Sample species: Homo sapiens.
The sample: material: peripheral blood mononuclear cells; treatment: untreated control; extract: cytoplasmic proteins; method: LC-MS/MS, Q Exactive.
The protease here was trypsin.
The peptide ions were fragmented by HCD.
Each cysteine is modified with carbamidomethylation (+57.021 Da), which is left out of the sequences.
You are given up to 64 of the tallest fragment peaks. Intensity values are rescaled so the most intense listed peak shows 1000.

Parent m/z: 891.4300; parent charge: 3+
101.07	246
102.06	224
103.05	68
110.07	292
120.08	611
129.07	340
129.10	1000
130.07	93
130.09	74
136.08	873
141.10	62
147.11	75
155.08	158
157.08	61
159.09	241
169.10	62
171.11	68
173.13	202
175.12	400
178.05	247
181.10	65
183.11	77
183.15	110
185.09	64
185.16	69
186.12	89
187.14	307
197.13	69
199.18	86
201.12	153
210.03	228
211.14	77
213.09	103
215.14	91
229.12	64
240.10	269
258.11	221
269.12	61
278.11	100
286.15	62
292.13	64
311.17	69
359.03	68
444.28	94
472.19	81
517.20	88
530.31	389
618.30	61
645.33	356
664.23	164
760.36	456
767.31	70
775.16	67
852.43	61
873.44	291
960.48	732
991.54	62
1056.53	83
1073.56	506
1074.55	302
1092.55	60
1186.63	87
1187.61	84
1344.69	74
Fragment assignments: y1 +R 175.12 | y4 +NLQ 530.31 | y5 +D 645.33 | y6 +D 760.36 | y7 +I 873.44 | y8 +S 960.48 | y9 +L 1073.56 | y10 +I 1186.63 | y12 +GT 1344.69 | b2 +EQ 258.11 | y2-NH3 286.15 | y9-NH3 1056.53 | b2-H2O 240.10 | b4-H2O 517.20 | b5-H2O 664.23 | a1 102.06 | internal-LG 171.11 | internal-LS-CO 173.13 | internal-LS-H2O 183.11 | internal-GK 186.12 | internal-TI-CO 187.14 | internal-TI-H2O 197.13 | internal-LS 201.12 | internal-TI 215.14 | internal-ID 229.12 | internal-YN 278.11 | internal-QY 292.13 | imm Q 101.07 | imm Y 136.08
Top candidate: EQYNM[Oxidation]LGGKYQGTILSIDDNLQR [90%]
Molecular formula: C114H182N32O40S
Calculated mass: 2671.2912 Da
Mass error: -8.6 ppm
Backbone bonds with an ion: 10 of 22
Protein match: Desmoglein-1 (DSG1, Q02413)
Location: 451-473
Organism: Homo sapiens